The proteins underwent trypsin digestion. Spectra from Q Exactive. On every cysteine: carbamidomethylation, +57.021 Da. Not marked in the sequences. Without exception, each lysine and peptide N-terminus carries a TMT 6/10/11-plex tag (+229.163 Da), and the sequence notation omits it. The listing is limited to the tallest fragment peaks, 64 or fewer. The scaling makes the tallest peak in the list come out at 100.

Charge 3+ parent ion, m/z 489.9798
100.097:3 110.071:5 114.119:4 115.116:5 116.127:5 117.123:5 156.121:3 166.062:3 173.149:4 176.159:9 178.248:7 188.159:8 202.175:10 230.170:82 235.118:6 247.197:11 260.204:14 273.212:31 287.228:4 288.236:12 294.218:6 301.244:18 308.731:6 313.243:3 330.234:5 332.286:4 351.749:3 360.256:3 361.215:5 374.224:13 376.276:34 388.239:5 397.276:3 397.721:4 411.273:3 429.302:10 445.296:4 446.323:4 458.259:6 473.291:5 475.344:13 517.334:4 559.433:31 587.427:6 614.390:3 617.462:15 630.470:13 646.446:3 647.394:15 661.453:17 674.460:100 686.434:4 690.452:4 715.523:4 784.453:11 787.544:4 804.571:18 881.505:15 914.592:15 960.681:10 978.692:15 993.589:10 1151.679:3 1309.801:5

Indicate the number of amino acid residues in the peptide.
7 residues in total.

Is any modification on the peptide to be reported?
Nope.

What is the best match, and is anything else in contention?
#1 KPHGDVK, 95%

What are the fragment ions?
H immonium = 110.071; whole tag = 230.170; b1(2+) = 294.218; y1 = 376.276; b3(2+) = 411.273; y2 = 475.344; a1 = 559.433; b1 = 587.427; y4 = 647.394; y5 = 784.453; y6 = 881.505; b5 = 993.589